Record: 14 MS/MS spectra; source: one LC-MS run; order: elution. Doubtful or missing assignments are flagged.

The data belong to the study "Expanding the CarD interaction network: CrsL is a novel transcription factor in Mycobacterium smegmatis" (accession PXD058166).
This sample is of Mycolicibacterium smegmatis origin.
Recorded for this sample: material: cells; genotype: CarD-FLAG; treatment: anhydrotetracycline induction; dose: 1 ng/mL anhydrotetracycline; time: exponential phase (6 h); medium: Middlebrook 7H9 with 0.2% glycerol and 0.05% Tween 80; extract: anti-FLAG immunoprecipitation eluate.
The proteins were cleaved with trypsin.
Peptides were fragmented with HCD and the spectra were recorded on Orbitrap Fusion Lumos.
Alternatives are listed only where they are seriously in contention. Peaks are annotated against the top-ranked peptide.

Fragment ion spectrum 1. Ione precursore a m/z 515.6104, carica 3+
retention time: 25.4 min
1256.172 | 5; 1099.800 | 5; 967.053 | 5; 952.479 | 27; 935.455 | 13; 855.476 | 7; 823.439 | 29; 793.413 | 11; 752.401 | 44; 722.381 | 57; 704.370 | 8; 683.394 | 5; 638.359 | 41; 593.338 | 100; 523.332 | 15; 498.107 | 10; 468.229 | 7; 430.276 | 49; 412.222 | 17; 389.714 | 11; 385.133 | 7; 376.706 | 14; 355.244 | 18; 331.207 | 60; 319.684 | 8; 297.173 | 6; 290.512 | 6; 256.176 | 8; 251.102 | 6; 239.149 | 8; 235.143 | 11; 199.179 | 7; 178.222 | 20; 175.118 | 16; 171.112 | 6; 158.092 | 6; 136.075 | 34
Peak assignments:
y1 +R 175.118
y3 +GV 331.207
y4 +V 430.276
y5 +Y 593.338
y5^2 297.173
y6 +E 722.381
y7 +A 793.413
b2 +VR 256.176
b3 +V 355.244
b5 +PA 523.332
b6 +D 638.359
b6^2 319.684
b7 +N 752.401
b7^2 376.706
b8 +A 823.439
b8^2 412.222
b9 +E 952.479
y1-17 158.092
y6-18 704.370
b2-17 239.149
b9-17 935.455
b9-17^2 468.229
immonium Y 136.075
Sequence: VRVPADNAEYVGVR (confidence 99%)
Matched intensity: 84%
Organism: Mycolicibacterium smegmatis

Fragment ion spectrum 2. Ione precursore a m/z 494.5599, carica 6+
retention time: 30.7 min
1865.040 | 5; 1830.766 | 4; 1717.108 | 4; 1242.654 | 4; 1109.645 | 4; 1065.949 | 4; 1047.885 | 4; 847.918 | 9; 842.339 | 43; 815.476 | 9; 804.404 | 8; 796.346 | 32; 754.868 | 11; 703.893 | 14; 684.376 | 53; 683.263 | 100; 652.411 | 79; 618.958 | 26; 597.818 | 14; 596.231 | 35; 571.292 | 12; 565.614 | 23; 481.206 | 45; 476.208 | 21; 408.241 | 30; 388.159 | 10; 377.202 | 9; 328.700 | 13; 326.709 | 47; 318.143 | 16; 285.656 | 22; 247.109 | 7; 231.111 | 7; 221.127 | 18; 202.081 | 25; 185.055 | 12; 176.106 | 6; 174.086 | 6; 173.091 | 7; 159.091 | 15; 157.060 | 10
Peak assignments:
y3 +TEK 377.202
y12^2 754.868
y13^2 +V 804.404
y14^2 +S 847.918
y14^3 565.614
y15^3 +C[Carbamidomethyl] 618.958
b2 +SN 202.081
b3 +W 388.159
b2-17 185.055
b8-18 842.339
a2 174.086
immonium W 159.091
Sequence: SNWEAGNTFTC[Carbamidomethyl]SVLHEGLHNHH[Carbamidomethyl]TEK (confidence 10%) or SNWEAGNTFTC[Carbamidomethyl]SVLHEGLHNH[Carbamidomethyl]HTEK (confidence 10%) or SNWEAGNTFTC[Carbamidomethyl]SVLHEGLH[Carbamidomethyl]NHHTEK (confidence 10%) or SNWEAGNTFTC[Carbamidomethyl]SVLH[Carbamidomethyl]EGLHNHHTEK (confidence 10%)
Same sequence; the site is what is uncertain.

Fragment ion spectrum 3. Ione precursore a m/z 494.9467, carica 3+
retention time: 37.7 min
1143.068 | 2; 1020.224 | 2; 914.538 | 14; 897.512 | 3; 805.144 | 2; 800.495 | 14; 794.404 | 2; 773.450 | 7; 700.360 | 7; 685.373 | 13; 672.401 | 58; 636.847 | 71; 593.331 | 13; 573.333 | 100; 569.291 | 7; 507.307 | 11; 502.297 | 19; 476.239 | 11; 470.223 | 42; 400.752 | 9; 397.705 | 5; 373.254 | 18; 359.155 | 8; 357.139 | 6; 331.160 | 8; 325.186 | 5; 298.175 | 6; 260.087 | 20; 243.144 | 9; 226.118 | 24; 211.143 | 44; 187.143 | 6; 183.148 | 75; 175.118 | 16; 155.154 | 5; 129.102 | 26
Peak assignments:
y1 +R 175.118
y3 +VV 373.254
y4 +E 502.297
y5 +A 573.333
y6 +V 672.401
y7 +K 800.495
y7^2 400.752
y8 +N 914.538
y9^2 +V 507.307
y11^2 +GD 593.331
y12^2 +S 636.847
b2 +[Delta:H(2)C(2)]-LA 211.143
b3 +S 298.175
b5 +GD 470.223
b6 +V 569.291
y8-17 897.512
b8-17 794.404
b8-17^2 397.705
a2 183.148
internal-NK 243.144
internal-SGD 260.087
internal-SGDV 359.155
Sequence: [Delta:H(2)C(2)]-LASGDVNKVAEVVR (confidence 75%)

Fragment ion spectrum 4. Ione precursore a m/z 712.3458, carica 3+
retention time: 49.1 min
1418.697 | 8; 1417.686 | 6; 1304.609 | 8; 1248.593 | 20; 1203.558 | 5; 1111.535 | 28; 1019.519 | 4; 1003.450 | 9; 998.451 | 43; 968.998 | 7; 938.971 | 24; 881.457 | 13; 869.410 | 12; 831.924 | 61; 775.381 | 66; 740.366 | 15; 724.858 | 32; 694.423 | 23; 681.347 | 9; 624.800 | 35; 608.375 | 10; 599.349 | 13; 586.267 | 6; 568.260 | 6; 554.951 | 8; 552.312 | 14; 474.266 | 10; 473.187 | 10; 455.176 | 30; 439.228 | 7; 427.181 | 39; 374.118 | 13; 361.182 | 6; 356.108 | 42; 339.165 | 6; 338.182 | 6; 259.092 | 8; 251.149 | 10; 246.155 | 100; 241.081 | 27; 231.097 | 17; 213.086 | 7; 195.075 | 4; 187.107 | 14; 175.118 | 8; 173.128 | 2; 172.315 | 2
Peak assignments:
y1 +R 175.118
y2 +A 246.155
y3 +D 361.182
y4 +I 474.266
y6 +HE 740.366
y7 +E 869.410
y8 +E 998.451
y9 +I 1111.535
y10 +H 1248.593
y10^2 624.800
y11^2 +I 681.347
y12^2 +S 724.858
y13^2 +T 775.381
y14^2 +L 831.924
y15^2 +V 881.457
y16^2 +D 938.971
b2 +EE 259.092
b3 +D 374.118
b4 +V 473.187
b5 +L 586.267
b2-18 241.081
b3-18 356.108
b4-18 455.176
b5-18 568.260
a2 231.097
internal-IH 251.149
internal-SIH 338.182
internal-TSIH 439.228
Sequence: EEDVLTSIHIEEHEIDAR (confidence 99%)
Matched intensity: 78%
Organism: Mycolicibacterium smegmatis

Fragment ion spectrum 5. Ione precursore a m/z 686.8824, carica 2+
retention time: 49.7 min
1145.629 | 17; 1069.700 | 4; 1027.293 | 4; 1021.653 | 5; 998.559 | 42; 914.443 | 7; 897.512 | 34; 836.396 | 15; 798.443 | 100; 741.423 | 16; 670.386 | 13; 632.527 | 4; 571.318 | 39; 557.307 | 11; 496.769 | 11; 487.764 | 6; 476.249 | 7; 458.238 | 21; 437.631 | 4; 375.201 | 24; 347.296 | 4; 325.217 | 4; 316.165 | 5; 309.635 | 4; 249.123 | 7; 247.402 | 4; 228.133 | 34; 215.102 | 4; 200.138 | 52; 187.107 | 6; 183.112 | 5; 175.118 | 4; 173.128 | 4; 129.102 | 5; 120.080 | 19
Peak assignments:
y1 +R 175.118
y5 571.318
y6 +V 670.386
y7 +A 741.423
y8 +G 798.443
y9 +V 897.512
y10 +T 998.559
y11 +F 1145.629
b2 +NL 228.133
b3 +F 375.201
b4 +T 476.249
b4-18 458.238
b5-18 557.307
a2 200.138
internal-FT 249.123
immonium F 120.080
Sequence: NLFTVGAVPEVAR (confidence 99%)
Matched intensity: 81%
Organism: Mycolicibacterium smegmatis

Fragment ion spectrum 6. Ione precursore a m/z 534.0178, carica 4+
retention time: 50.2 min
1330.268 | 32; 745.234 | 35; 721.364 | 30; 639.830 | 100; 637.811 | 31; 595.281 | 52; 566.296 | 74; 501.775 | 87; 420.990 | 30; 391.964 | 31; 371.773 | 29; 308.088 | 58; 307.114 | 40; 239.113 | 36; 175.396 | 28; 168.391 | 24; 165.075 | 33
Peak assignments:
y8^2 501.775
y9^2 +E 566.296
y10^2 +F 639.830
y11^2 +Y 721.364
b2 +TH 239.113
b5 +NLE 595.281
Sequence: THNLEPYFESFIN[Ammonia-loss]NLRR (confidence 20%) or THNLEPYFESFINN[Ammonia-loss]LRR (confidence 20%)
Same sequence; the site is what is uncertain.

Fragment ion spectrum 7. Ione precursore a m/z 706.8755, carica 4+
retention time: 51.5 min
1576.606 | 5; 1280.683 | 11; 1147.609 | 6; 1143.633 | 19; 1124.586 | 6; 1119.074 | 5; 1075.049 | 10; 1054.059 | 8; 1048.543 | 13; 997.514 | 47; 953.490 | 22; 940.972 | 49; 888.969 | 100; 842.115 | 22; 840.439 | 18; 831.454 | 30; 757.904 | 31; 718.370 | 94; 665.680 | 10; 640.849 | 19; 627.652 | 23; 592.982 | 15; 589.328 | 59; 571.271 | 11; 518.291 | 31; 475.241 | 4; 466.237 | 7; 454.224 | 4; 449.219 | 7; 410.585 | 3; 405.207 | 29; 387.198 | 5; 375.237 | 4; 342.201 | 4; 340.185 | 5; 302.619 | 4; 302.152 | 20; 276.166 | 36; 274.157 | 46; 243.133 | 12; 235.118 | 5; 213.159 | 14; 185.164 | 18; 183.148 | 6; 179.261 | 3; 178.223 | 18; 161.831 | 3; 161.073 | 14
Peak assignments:
y2 +TR 276.166
y3 +E 405.207
y4 +I 518.291
y5 +A 589.328
y6 +E 718.370
y7 +I 831.454
y11 1143.633
y12 +H 1280.683
y12^2 640.849
y14^2 +PH 757.904
y16^2 +VY 888.969
y16^3 592.982
y20^2 1075.049
y21^2 +V 1124.586
b2 +[Carbamidomethyl]-MI 302.152
b3 +F 449.219
b8^2 475.241
b9 +V 1048.543
b10 +V 1147.609
b17^2 940.972
b17^3 627.652
b18^2 +L 997.514
b19^2 +I 1054.059
y3-18 387.198
b8-18^2 466.237
a1 161.073
a2 274.157
internal-PH 235.118
internal-IE 243.133
internal-FKV 375.237
internal-PHHGAA 571.271
Sequence: [Carbamidomethyl]-MIFKVGDTVVYPHHGAALIEAIETR (confidence 60%) or M[Carbamidomethyl]IFKVGDTVVYPHHGAALIEAIETR (confidence 10%)
Same sequence; the site is what is uncertain.

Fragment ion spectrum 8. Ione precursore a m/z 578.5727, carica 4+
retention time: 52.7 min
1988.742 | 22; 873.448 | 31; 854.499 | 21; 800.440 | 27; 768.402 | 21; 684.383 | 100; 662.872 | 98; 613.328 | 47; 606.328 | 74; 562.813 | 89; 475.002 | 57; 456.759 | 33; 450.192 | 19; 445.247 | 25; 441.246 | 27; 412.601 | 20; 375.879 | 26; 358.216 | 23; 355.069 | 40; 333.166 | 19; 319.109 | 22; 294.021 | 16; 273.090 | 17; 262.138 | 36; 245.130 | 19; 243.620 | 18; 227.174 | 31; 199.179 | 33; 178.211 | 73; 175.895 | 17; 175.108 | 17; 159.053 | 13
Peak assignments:
y6 684.383
y11^2 562.813
y12^2 +S 606.328
y13^2 +L 662.872
b2 +IL 227.174
b3 +M 358.216
b8 873.448
a2 199.179
internal-LM 245.130
internal-PASGK 441.246
internal-LMLS 445.247
Sequence: ILMLSSNNILSPASGKPLAMPR picked at isotope +1 (confidence 90%)
Matched intensity: 49%
Organism: Mycolicibacterium smegmatis

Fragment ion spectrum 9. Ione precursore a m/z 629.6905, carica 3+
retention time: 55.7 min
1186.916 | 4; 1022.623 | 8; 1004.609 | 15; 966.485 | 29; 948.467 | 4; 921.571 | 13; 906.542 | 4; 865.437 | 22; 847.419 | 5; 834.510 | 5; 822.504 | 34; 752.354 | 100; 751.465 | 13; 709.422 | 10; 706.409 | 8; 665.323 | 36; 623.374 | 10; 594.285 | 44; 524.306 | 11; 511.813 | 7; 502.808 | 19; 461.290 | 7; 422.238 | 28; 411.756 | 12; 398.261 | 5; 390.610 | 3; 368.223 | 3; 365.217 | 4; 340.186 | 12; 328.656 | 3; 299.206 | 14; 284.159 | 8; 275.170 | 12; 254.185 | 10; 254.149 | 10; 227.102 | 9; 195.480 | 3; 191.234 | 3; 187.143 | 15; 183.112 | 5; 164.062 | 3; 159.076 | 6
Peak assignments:
y3 +GAK 275.170
y4 +F 422.238
y6 +GD 594.285
y7 +A 665.323
y8 +S 752.354
y9 +L 865.437
y10 +T 966.485
b2 +LK[Carbamidomethyl] 299.206
b6 751.465
b7 +A 822.504
b7^2 411.756
b8 +V 921.571
b8^2 461.290
b9 +T 1022.623
b9^2 511.813
y9-18 847.419
y10-18 948.467
b4-18^2 254.149
b9-18 1004.609
b9-18^2 502.808
internal-SA 159.076
internal-PE 227.102
internal-PEI 340.186
internal-PEILA 524.306
internal-PEILAV 623.374
Sequence: LK[Carbamidomethyl]PEILAVTLSAGDFGAK (confidence 45%) or [Carbamidomethyl]-LKPEILAVTLSAGDFGAK (confidence 20%)
Same sequence; the site is what is uncertain.

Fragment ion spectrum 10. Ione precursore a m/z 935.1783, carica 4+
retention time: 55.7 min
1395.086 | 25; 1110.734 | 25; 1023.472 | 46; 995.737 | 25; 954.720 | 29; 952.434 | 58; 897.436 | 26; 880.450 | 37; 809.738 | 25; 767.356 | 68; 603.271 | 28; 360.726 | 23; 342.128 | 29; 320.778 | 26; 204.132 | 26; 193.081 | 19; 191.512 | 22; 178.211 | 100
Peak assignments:
y2 +GK 204.132
y7 767.356
y9 +AN 952.434
y10 +A 1023.472
b5 603.271
internal-PED 342.128
Sequence: TSDWIIDM[Oxidation]GPEGGAGGGTVVAQGTPEDVAANPDSYTGK picked at isotope +1 (confidence 55%)

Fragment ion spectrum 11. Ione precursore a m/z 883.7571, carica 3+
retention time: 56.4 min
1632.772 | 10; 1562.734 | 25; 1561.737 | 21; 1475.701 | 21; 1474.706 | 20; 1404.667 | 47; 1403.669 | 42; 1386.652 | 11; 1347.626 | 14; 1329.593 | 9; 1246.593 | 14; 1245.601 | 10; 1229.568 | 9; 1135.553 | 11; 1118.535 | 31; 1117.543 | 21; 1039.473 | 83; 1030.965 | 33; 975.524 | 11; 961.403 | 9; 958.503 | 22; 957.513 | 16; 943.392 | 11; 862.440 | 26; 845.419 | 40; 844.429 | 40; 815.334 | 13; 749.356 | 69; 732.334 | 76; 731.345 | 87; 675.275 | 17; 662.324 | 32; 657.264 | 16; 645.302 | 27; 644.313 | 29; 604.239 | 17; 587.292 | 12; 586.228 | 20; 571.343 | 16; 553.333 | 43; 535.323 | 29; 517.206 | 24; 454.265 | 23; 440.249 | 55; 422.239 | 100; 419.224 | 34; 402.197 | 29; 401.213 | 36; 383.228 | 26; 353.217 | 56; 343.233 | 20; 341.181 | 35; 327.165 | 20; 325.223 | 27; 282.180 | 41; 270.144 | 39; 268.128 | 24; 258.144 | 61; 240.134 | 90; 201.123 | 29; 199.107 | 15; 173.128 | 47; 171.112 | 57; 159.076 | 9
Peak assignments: no ion series assigned
Sequence: no peptide assigned

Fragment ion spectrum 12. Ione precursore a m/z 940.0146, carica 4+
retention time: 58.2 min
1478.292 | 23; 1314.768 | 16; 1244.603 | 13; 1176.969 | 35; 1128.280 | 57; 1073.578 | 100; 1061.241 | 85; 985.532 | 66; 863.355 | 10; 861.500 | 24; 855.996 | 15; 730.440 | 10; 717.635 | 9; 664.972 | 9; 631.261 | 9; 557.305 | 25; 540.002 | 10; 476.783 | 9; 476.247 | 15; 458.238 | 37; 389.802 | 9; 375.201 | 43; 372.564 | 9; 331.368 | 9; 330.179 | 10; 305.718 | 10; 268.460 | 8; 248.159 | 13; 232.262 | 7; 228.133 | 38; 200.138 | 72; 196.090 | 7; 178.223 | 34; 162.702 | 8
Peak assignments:
y2 +TK 248.159
y8 861.500
y10 +PD 1073.578
y16^2 855.996
y27^3 985.532
y30^3 +GAV 1061.241
y33^3 +FTV 1176.969
b2 +NL 228.133
b3 +F 375.201
b4 +T 476.247
b4-18 458.238
b5-18 557.305
a2 200.138
Sequence: NLFTVGAVPEVARPWSSYAPTVVKLPDGSVKLETK picked at isotope +1 (confidence 90%)
Matched intensity: 67%
Organism: Mycolicibacterium smegmatis

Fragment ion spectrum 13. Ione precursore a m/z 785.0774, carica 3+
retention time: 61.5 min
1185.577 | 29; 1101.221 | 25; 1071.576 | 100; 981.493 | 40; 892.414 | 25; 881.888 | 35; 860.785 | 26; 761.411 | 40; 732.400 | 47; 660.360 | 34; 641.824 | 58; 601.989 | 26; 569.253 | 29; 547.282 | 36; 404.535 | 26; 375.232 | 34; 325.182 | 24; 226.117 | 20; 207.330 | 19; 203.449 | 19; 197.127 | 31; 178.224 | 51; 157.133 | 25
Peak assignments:
y3 +SLR 375.232
y5 +GN[Deamidated] 547.282
y6 +L 660.360
y7 +T 761.411
y9 +GY 981.493
y11 +GF 1185.577
y12^2 +P 641.824
b6 732.400
b9 +PLE 1071.576
Sequence: SRFVIEPLEPGFGYTLGN[Deamidated]SLR (confidence 90%)
Matched intensity: 52%
Organism: Mycolicibacterium smegmatis

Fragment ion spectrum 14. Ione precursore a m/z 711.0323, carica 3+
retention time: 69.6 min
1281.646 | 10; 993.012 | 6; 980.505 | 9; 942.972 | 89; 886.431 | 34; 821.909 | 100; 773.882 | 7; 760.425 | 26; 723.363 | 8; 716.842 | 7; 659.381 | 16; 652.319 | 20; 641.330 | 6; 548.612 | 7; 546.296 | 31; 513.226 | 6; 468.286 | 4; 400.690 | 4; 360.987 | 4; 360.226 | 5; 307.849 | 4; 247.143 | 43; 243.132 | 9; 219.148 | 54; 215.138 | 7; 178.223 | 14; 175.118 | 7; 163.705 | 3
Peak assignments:
y1 +R 175.118
y5 546.296
y6 +L 659.381
y7 +T 760.425
y9 +GY 980.505
y12 +PGF 1281.646
y12^2 641.330
y13^2 +E[Cation:Na] 716.842
y15^2 +PL 821.909
y16^2 +E 886.431
y17^2 +I 942.972
b2 +FV 247.143
b3 +I 360.226
a2 219.148
internal-TL 215.138
internal-IE 243.132
Sequence: FVIEPLEPGFGYTLGNSLR plus a sodium ion in place of a proton (+21.982 Da), site not determined (confidence 90%)
Organism: Mycolicibacterium smegmatis